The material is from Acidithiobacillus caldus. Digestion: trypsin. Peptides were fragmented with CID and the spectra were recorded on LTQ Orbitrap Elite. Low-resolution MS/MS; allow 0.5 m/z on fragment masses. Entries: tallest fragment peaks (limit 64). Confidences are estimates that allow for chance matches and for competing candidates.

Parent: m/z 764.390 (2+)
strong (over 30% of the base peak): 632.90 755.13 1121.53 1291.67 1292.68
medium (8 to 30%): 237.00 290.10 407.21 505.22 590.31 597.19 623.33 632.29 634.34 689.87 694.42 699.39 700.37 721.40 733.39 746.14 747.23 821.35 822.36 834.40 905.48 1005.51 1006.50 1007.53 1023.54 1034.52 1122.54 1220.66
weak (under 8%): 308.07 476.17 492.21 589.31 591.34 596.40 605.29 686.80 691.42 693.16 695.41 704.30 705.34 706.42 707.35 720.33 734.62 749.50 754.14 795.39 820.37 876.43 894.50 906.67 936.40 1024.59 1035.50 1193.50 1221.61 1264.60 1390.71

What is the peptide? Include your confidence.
{"HVAVSEATVETQEK": "firm"}

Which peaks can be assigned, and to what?
505.22 y(4), 634.34 y(5), 733.39 y(6), 834.40 y(7), 905.48 y(8), 1034.52 y(9), 1121.53 y(10), 1220.66 y(11), 1291.67 y(12), 1390.71 y(13), 237.00 b(2), 308.07 b(3), 407.21 b(4), 623.33 b(6), 694.42 b(7), 795.39 b(8), 894.50 b(9), 1023.54 b(10), 691.42 b(13)++, 290.10 b(3)-H2O, 476.17 b(5)-H2O, 605.29 b(6)-H2O, 876.43 b(9)-H2O, 1005.51 b(10)-H2O, 755.13 p-H2O++, 906.67 y(8) isotope, 1024.59 b(10) isotope, 1035.50 y(9) isotope, 1122.54 y(10) isotope, 1221.61 y(11) isotope, 1292.68 y(12) isotope

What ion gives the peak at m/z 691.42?
m/z 691.42 is labelled b(13)++, which refers to the first 13 residues (HVAVSEATVETQE), charge 2+.

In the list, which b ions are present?
b2, b3, b4, b6, b7, b8, b9, b10 and b13.